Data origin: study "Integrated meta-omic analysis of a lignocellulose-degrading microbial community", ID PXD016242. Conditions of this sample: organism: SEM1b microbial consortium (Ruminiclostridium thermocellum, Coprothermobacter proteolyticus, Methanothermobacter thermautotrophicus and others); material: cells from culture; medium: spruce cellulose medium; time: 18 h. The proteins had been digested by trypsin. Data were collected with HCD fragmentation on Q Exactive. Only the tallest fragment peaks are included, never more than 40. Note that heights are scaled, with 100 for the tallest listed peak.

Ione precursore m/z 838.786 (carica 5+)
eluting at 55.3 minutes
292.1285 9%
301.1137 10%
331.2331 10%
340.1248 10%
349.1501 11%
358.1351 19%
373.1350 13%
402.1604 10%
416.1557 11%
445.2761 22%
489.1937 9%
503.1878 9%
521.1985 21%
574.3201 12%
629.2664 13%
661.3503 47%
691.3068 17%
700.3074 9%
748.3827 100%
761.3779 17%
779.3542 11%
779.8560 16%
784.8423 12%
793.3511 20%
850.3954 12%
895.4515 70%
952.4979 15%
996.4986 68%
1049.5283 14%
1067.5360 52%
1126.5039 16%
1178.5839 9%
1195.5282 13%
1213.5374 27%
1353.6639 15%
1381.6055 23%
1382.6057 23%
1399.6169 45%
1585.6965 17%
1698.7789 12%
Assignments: 748.3827 (y(7)+); 895.4515 (y(8)+); 996.4986 (y(9)+); 1067.5360 (y(10)+); 661.3503 (y(6)+); 1399.6169 (b(11)+); 1213.5374 (b(10)+); 1382.6057 (b(11)-H2O+ isotope); 1381.6055 (b(11)-H2O+); 445.2761 (y(4)+); 793.3511 (b(12)++); 1585.6965 (b(12)+); 691.3068 (b(11)-H2O++); 1126.5039 (b(9)+); 1353.6639 (y(13)+); 1049.5283 (y(10)-H2O+); 373.1350 (int NEE); 629.2664 (b(5)+); 1195.5282 (b(10)-H2O+); 574.3201 (y(5)+); 784.8423 (b(12)-NH3++); 1698.7789 (b(13)+); 416.1557 (b(3)+); 349.1501 (int NFS); 331.2331 (y(3)+); 402.1604 (int SENA); 301.1137 (int AGGD); 700.3074 (b(11)++); 292.1285 (int YGA)
Assignment: NDWNVVHNFSWWIYGAGGDFVNEEGTQATFSSENALK
How sure: strong, 90%
PTMs: none | Elemental formula: C190H261N49O60 | Theoretical neutral mass: 4188.8878 Da | Source protein: Extracellular solute-binding protein family 1 (Cthe_1020, A3DE73) | Observed mass: 4188.894 Da | Order not shown by the fragments: N1-W3, N4-V5, V6-F9, Y14-E24, G25-Q27, A35-K37